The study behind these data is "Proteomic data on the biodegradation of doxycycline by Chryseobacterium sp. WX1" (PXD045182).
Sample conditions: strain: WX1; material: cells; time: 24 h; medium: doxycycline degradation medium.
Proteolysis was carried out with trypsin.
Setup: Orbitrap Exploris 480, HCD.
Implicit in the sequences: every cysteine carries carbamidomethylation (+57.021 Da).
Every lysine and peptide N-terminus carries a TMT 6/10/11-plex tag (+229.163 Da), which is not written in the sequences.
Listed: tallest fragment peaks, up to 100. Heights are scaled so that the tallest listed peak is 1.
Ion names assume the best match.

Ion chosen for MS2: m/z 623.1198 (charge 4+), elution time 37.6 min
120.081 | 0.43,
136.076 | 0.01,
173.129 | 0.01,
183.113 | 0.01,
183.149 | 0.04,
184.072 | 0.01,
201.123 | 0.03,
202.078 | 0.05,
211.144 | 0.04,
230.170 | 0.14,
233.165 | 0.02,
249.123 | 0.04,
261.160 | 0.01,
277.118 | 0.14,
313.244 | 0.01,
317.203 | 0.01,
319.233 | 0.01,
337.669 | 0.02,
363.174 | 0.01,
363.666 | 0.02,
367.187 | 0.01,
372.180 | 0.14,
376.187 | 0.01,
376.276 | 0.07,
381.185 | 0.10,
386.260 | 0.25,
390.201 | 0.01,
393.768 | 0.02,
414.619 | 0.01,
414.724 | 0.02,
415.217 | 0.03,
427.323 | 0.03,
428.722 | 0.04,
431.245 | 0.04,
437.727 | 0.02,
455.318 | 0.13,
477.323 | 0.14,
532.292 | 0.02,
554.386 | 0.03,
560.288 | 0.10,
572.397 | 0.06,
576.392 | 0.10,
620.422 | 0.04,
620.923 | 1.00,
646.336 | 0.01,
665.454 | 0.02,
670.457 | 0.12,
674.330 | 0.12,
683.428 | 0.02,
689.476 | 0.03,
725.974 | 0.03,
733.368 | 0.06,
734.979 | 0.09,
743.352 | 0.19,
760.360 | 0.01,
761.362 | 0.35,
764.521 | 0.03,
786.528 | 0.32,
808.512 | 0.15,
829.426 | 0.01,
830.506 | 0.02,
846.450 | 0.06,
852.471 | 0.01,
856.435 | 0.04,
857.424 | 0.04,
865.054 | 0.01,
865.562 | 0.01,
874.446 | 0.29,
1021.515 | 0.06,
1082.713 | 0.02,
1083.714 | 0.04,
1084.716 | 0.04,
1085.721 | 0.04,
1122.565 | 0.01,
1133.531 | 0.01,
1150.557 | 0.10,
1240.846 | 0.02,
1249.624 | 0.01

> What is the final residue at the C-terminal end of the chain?
K, lysine.

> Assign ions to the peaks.
F immonium at 120.081 | internal SL-CO at 173.129 | internal SL-H2O at 183.113 | internal PL-CO at 183.149 | internal SL at 201.123 | internal PL at 211.144 | cleaved tag at 230.170 | internal LF-CO at 233.165 | internal FE-CO at 249.123 | internal LF at 261.160 | internal FE at 277.118 | b1 at 317.203 | internal FEV at 376.187 | y1 at 376.276 | internal LFE at 390.201 | y5^2 at 393.768 | internal PK-CO at 427.323 | b2 at 431.245 | internal PK at 455.318 | y2 at 477.323 | a3 at 532.292 | internal VPK at 554.386 | b3 at 560.288 | y6^2 at 572.397 | y3 at 576.392 | y7^2 at 620.923 | a4 at 646.336 | internal PKPL at 665.454 | y8^2 at 670.457 | b4 at 674.330 | internal EVPK at 683.428 | y4 at 689.476 | y9-H2O^2 at 725.974 | a5 at 733.368 | y9^2 at 734.979 | b5-H2O at 743.352 | b5 at 761.362 | internal PKPLV at 764.521 | y5 at 786.528 | y10^2 at 808.512 | a6 at 846.450 | b11^2 at 852.471 | b6-H2O at 856.435 | b6-NH3 at 857.424 | y11^2 at 865.054 | y11^2 iso1 at 865.562 | b6 at 874.446 | b7 at 1021.515 | a8 at 1122.565 | b8-NH3 at 1133.531 | b8 at 1150.557 | y7 at 1240.846 | b9 at 1249.624

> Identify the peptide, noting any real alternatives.
SNENSLFEVPKPLVTK
Confidence: firm, 99%

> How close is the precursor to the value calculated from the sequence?
Theory gives m/z 623.1200; the error is then -0.3 ppm.

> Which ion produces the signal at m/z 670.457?
m/z 670.457 = y8^2; the last 8 residues (VPKPLVTK), charge 2+.

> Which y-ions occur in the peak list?
y1, y2, y3, y4, y5, y6, y7, y8, y9, y10 and y11.